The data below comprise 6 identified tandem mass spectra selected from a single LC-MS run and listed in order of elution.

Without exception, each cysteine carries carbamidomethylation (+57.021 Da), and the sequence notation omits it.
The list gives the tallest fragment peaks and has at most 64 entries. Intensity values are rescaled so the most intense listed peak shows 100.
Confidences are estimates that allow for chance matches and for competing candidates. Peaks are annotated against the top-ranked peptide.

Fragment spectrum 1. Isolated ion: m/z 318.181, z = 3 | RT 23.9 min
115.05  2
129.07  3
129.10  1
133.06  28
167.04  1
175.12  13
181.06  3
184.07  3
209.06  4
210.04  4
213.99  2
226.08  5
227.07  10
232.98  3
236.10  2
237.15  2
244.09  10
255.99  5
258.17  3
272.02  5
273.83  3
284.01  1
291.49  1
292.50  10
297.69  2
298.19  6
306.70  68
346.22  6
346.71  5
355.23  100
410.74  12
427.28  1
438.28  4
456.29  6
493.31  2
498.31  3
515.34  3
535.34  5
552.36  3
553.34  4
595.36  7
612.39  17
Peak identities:
- 175.12: y1
- 226.08: b2-H2O
- 227.07: b2-NH3
- 237.15: y6+++
- 244.09: b2
- 258.17: y4++
- 298.19: y5-NH3++
- 306.70: y5++
- 346.71: y6-NH3++
- 355.23: y6++
- 410.74: y7-NH3++
- 427.28: y3-NH3
- 438.28: int(PALR)
- 498.31: y4-NH3
- 515.34: y4
- 535.34: int(PPALR)
- 595.36: y5-NH3
- 612.39: y5
Best candidate: DQPPALRR, high

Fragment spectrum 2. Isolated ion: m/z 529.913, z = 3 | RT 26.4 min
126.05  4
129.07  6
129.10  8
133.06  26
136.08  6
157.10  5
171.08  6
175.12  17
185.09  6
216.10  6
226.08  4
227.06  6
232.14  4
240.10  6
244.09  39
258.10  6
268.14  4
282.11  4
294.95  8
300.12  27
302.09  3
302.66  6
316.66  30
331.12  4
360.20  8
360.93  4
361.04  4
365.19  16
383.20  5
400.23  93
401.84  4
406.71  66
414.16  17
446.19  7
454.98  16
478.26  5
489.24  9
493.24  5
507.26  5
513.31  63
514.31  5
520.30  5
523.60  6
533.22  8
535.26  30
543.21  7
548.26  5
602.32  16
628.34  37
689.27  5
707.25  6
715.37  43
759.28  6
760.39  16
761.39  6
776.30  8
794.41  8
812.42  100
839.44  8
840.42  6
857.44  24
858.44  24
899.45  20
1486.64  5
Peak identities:
- 157.10: int(SP-CO)
- 175.12: y1
- 185.09: int(SP)
- 216.10: a2
- 226.08: b2-H2O
- 227.06: b2-NH3
- 244.09: b2
- 282.11: int(PSD-H2O)
- 300.12: int(PSD)
- 331.12: b3
- 383.20: y3-NH3
- 400.23: y3
- 406.71: y7++
- 414.16: b4-H2O
- 446.19: int(QSTE)
- 513.31: y4
- 543.21: b5-H2O
- 628.34: y5
- 689.27: b6
- 715.37: y6
- 759.28: b7-NH3
- 776.30: b7
- 794.41: y7-H2O
- 812.42: y7
- 899.45: y8
Best candidate: DQSTEQSPSDLPQR, high

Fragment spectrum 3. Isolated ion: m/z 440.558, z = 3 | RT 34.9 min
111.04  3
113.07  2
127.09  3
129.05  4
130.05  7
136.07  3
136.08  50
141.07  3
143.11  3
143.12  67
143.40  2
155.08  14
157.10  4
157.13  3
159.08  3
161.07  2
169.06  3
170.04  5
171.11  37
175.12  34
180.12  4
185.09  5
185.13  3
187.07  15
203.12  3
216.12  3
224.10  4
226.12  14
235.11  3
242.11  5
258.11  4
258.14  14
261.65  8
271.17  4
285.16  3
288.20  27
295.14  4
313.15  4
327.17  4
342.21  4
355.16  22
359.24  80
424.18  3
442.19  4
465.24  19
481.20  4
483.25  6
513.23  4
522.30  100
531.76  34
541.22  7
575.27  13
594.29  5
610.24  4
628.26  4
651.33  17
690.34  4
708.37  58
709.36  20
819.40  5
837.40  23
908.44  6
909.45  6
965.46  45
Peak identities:
- 127.09: int(PG-CO)
- 136.08: imm. Y
- 143.12: a2
- 155.08: int(PG)
- 157.10: int(SP-CO)
- 157.13: int(AL-CO)
- 159.08: int(EG-CO)
- 169.06: int(EG-H2O)
- 171.11: b2
- 175.12: y1
- 180.12: y3++
- 185.09: int(SP)
- 185.13: int(AL)
- 187.07: int(EG)
- 224.10: int(SPG-H2O)
- 226.12: int(PGA)
- 235.11: int(YA)
- 242.11: int(SPG)
- 258.11: int(GAE)
- 258.14: b3
- 261.65: y4++
- 271.17: y2-NH3
- 288.20: y2
- 313.15: int(SPGA)
- 342.21: y3-NH3
- 355.16: int(PGAE)
- 359.24: y3
- 465.24: b6-H2O
- 483.25: b6
- 522.30: y4
- 531.76: y10++
- 541.22: int(PGAEGE)
- 575.27: y11++
- 594.29: b7-H2O
- 651.33: y5
- 690.34: y6-H2O
- 708.37: y6
- 819.40: y7-H2O
- 837.40: y7
- 908.44: y8
- 965.46: y9
Best candidate: GLSPGAEGEYALR, high

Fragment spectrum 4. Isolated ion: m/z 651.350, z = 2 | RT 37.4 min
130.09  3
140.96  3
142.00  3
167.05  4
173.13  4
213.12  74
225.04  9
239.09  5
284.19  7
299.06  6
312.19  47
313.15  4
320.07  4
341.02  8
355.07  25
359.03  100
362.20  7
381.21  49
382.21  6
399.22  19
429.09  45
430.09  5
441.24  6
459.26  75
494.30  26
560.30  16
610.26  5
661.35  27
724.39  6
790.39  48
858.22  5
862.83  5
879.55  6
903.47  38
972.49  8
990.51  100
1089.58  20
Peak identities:
- 130.09: y1-NH3
- 213.12: b2
- 284.19: a3
- 312.19: b3
- 313.15: int(PSQ)
- 362.20: y3
- 381.21: b4-H2O
- 399.22: b4
- 441.24: y4-H2O
- 459.26: y4
- 494.30: b5-H2O
- 560.30: y5
- 661.35: y6
- 724.39: b7-H2O
- 790.39: y7
- 903.47: y8
- 972.49: y9-H2O
- 990.51: y9
- 1089.58: y10
Best candidate: [Acetyl]-AVVSLETTPSQK, high

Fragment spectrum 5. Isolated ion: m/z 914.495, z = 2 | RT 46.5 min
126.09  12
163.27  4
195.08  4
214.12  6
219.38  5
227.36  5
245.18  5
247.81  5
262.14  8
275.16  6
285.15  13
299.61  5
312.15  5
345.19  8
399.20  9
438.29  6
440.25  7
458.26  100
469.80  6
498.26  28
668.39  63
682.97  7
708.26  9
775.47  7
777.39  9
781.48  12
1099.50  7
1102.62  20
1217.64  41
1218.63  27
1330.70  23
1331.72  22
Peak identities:
- 262.14: y2
- 312.15: int(PVD)
- 440.25: y4-H2O
- 458.26: y4
- 498.26: b4
- 668.39: y6
- 781.48: y7
- 1102.62: y10
- 1217.64: y11
Best candidate: [Acetyl]-VNNKLDGTYLPLPVDK, fairly high

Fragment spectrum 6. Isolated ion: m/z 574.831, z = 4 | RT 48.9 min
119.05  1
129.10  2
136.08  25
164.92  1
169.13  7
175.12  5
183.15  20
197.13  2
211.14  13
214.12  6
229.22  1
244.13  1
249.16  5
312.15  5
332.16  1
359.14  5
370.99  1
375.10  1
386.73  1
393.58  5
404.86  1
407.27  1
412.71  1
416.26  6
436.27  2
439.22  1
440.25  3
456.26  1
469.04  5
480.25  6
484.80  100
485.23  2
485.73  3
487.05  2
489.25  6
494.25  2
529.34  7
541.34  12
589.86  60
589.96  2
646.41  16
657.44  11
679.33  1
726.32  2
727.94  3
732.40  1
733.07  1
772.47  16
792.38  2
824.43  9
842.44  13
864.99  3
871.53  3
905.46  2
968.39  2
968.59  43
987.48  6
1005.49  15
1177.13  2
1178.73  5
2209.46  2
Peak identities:
- 136.08: imm. Y
- 169.13: int(PV-CO)
- 175.12: y1
- 183.15: int(LP-CO)
- 197.13: int(PV)
- 211.14: int(LP)
- 214.12: b2
- 244.13: int(DK)
- 312.15: int(PVD)
- 386.73: y6++
- 393.58: y10+++
- 412.71: b8-H2O++
- 416.26: y3
- 436.27: y7++
- 439.22: b4-NH3
- 440.25: int(PVDK)
- 456.26: b4
- 484.80: y8++
- 494.25: b9-H2O++
- 529.34: y4
- 541.34: y9++
- 589.86: y10++
- 646.41: y11++
- 657.44: y5
- 727.94: y12++
- 772.47: y6
- 824.43: b8-H2O
- 842.44: b8
- 871.53: y7
- 968.59: y8
- 987.48: b9-H2O
- 1005.49: b9
- 1178.73: y10
Best candidate: VNNKLDGTYLPLPVDKIIQR, high

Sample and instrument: This one is from Homo sapiens. Protein digestion was performed with trypsin. The data were collected using HCD fragmentation.